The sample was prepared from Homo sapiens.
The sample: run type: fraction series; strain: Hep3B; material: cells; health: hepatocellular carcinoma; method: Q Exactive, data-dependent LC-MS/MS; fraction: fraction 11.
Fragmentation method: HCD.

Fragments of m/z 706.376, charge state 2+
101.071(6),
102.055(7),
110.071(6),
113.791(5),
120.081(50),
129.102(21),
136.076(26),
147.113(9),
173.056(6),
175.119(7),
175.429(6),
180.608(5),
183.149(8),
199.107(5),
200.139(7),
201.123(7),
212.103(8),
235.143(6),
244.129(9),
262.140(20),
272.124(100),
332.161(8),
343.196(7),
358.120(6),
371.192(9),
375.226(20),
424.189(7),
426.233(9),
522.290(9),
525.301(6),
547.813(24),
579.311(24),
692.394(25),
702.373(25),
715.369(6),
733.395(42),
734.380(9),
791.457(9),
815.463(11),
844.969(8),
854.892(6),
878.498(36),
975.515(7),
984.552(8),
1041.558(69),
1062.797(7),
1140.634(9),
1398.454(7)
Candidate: GDVVYSVIGFIDK (99%)
Chemical formula: C66H102N14O20; Theoretical neutral mass: 1410.7395 Da; Backbone bonds with an ion: 11 of 12
Matched peaks: y1 = 147.113; y2 = 262.140; y3 = 375.226; y4 = 522.290; y5 = 579.311; y6 = 692.394; y7 = 791.457; y8 = 878.498; y9 = 1041.558; y10 = 1140.634; b2 = 173.056; b3 = 272.124; b4 = 371.192; y1-H2O = 129.102; a3 = 244.129; a4 = 343.196; immonium F = 120.081; immonium Y = 136.076